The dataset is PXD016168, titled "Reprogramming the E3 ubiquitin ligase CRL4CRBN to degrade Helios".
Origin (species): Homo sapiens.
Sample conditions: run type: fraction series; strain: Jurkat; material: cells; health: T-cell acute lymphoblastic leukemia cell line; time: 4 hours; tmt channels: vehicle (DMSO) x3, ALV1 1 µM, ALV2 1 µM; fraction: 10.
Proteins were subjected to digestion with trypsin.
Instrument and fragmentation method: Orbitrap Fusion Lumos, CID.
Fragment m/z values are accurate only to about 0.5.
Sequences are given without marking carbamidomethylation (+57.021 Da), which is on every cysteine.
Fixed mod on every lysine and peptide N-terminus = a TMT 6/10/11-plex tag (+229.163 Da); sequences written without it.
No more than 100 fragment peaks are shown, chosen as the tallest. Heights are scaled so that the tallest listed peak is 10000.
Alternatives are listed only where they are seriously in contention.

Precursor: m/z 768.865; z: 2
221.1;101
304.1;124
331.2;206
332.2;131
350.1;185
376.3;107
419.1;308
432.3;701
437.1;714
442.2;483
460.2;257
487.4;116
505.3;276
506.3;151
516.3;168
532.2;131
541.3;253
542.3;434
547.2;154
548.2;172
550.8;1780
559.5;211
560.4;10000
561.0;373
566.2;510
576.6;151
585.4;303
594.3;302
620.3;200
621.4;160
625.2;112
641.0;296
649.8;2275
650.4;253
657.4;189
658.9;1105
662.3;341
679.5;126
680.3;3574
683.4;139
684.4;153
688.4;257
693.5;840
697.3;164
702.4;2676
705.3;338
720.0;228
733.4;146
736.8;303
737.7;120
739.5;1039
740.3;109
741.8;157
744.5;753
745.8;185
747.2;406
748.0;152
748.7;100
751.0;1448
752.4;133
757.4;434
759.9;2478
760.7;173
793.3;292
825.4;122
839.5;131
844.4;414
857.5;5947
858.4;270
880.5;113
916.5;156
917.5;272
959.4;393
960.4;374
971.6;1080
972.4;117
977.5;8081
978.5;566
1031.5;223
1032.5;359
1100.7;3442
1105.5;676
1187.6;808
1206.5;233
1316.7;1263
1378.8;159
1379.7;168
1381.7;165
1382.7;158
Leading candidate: TTQPSINESESD (prob. 0.99)
Calculated monoisotopic mass: 1535.7154 Da; Intensity explained: 65%; From protein: Nucleolar protein 8 (NOL8, Q76FK4); Protein positions: 321-332; Species: Homo sapiens; Peptide ends: one end was not made by the enzyme; Order not shown by the fragments: P4-S5, S11-D12
Explained peaks: b3 = 560.4, y9 = 977.5, b6 = 857.5, y6 = 680.3, b8 = 1100.7, precursor-H2O++ = 759.9, b10 = 1316.7, b7 = 971.6, b9 = 1187.6, b5 = 744.5, y4 = 437.1, b2 = 432.3, y10 = 1105.5, y9 iso1 = 978.5, y5 = 566.2, b3-H2O = 542.3, y9-H2O = 959.4, y6-H2O = 662.3, y4-H2O = 419.1, y7 = 793.3, b6 iso1 = 858.4, y11 = 1206.5, b1 = 331.2, b7 iso1 = 972.4, y2 = 221.1